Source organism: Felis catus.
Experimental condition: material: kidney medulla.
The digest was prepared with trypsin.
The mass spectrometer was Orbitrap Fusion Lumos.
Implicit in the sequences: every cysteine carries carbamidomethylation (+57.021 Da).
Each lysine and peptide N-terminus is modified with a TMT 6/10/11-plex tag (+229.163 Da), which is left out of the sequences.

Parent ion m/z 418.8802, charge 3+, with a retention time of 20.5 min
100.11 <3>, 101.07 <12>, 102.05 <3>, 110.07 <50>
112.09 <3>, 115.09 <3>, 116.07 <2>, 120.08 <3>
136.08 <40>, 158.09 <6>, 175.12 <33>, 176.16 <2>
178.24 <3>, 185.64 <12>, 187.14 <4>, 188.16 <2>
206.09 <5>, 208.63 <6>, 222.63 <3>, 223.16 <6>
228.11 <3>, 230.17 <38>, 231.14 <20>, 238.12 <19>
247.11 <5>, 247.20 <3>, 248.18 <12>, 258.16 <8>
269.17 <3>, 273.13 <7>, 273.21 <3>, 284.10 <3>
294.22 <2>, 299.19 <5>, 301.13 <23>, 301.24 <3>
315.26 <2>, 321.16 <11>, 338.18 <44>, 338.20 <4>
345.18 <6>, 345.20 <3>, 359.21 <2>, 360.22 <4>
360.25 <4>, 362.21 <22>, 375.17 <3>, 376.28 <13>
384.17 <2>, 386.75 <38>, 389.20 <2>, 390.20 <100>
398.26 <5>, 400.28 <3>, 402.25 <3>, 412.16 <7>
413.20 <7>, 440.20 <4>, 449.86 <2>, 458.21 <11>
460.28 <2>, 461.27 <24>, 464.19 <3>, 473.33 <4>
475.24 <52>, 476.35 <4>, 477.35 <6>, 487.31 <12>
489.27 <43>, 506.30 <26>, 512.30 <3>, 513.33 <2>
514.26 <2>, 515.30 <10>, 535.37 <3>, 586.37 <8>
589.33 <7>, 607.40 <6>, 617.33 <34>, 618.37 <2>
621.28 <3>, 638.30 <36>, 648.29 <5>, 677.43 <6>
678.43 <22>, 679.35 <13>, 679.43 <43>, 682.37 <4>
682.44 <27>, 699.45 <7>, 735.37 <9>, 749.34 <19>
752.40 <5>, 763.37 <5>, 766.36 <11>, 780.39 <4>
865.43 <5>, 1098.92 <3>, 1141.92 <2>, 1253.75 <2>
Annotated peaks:
* 175.12 = y_1+ +R
* 338.18 = y_2+ +Y
* 475.24 = y_3+ +H
* 238.12 = y_3++
* 638.30 = y_4+ +Y
* 766.36 = y_5+ +Q
* 865.43 = y_6+ +V
* 390.20 = b_1+ +C
* 489.27 = b_2+ +V
* 617.33 = b_3+ +Q
* 780.39 = b_4+ +Y
* 158.09 = y_1-NH3+
* 321.16 = y_2-NH3+
* 458.21 = y_3-NH3+
* 621.28 = y_4-NH3+
* 749.34 = y_5-NH3+
* 375.17 = y_5-NH3++
* 763.37 = b_4-NH3+
* 362.21 = a_1+
* 461.27 = a_2+
* 589.33 = a_3+
* 752.40 = a_4+
* 413.20 = precursor-NH3+++
* 273.13 = int. YH-CO
* 301.13 = int. YH
* 464.19 = int. YHY
* 101.07 = immonium Q
* 110.07 = immonium H
* 112.09 = immonium R-NH3
* 136.08 = immonium Y
* 230.17 = whole tag
Putative IDs:
- CVQYHYR	99%
Mods: only the fixed ones | Formula: C53[13C]4H84N15[15N]O14S | Precursor mass error: +0.8 ppm | Share of listed intensity explained: 59% | Cleavages seen: 6 of 6 | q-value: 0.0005 | Protein's organism: Felis catus | Observed mass: 1253.619 Da